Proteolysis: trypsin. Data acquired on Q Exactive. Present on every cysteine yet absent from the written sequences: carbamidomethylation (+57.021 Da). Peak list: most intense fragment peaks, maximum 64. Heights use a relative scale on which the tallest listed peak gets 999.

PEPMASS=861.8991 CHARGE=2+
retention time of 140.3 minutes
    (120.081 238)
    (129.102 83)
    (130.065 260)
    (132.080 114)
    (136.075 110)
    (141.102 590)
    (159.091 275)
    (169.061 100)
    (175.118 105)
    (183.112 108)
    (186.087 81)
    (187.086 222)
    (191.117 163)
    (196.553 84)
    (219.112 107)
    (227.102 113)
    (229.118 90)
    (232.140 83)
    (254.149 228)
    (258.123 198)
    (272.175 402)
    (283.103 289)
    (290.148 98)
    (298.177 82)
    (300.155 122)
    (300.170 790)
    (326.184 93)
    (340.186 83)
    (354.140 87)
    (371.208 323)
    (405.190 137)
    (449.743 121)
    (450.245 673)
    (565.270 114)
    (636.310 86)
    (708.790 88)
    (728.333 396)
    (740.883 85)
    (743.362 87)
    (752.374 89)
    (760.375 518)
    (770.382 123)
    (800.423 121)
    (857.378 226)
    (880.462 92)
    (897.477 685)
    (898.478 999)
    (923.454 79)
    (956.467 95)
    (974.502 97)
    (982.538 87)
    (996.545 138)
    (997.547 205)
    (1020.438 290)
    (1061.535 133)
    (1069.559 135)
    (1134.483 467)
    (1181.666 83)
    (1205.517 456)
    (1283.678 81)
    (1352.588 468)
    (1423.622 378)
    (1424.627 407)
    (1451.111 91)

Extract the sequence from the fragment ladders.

Since the precursor at m/z 861.8991 has charge 2+, its neutral mass is 1721.784 Da.

y ions in order from the C-terminus, measured from water plus a proton (19.018):
y1 175.118: +156.100 = R
y2 232.140: +57.022 = G
y4 450.245: +218.105 = a gap consistent with A + F
y5 565.270: +115.025 = D
y6 728.333: +163.063 = Y
y7 857.378: +129.045 = E
y8 1020.438: +163.060 = Y
y9 1134.483: +114.045 = N
y10 1205.517: +71.034 = A
y11 1352.588: +147.071 = F
y12 1423.622: +71.034 = A
Delta mass, final y ion to intact peptide (MH+): 299.17 = a gap consistent with L/I + W

b series, read from the N-terminus, beginning at a proton (1.007):
b2 300.170: +299.163 = a gap consistent with L/I + W
b3 371.208: +71.038 = A

Reading, N- to C-terminus: [299.163]AFANYEYD[218.105]GR (unresolved stretches are given as masses).

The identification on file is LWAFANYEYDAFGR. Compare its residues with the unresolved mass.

- LW: calculated 299.163, observed 299.163
- AF: calculated 218.106, observed 218.105
Peptide mass: 1721.784 Da (calculated).

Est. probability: 99%
Marked peaks:
* 120.081 = immonium F
* 136.075 = immonium Y
* 159.091 = immonium W
* 175.118 = y1
* 186.087 = int AN
* 191.117 = int AF-CO
* 219.112 = int AF
* 232.140 = y2
* 258.123 = int WA
* 272.175 = a2
* 290.148 = int AFA
* 300.170 = b2
* 371.208 = b3
* 405.190 = int WAF
* 450.245 = y4
* 565.270 = y5
* 728.333 = y6
* 857.378 = y7
* 1020.438 = y8
* 1134.483 = y9
* 1205.517 = y10
* 1352.588 = y11
* 1423.622 = y12
* 1424.627 = y12 13C